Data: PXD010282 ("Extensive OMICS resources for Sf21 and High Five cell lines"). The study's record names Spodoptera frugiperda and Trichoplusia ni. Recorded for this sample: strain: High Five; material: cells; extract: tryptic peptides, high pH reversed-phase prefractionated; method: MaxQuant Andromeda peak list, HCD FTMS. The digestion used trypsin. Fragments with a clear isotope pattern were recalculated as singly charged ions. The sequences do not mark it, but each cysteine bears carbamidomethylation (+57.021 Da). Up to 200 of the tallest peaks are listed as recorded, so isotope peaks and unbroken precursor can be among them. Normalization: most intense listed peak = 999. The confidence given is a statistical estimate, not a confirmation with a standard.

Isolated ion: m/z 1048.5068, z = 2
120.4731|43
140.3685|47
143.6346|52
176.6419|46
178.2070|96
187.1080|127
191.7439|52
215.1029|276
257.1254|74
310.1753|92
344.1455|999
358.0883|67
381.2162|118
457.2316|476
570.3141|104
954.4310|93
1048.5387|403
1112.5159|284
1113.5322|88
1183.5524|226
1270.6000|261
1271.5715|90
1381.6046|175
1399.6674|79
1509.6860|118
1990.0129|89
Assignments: a2+ 187.11; b2+ 215.10; int(QQ) 257.13; y2+ 310.18; b3+ 344.15; y3+ 381.22; b4+ 457.23; b5+ 570.31; y8+ 954.43; y10+ 1112.52; y11+ 1183.55; y12+ 1270.60; y13-NH3+ 1381.60; y14-NH3+ 1509.69
Top candidate: DVELLQQSASASEEVEAYK [confident, 99%]
Mods: none
Molecular formula: C89H142N22O36
Calculated mass: 2094.9957 Da
Bonds covered: 10 of 18
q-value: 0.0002
Source protein: Huntington interacting protein related 1 isoform X1 (LOC113501983, A0A7E5WEL9)
Order not shown by the fragments: D1-V2, S10-A11, S12-E16, Y18-K19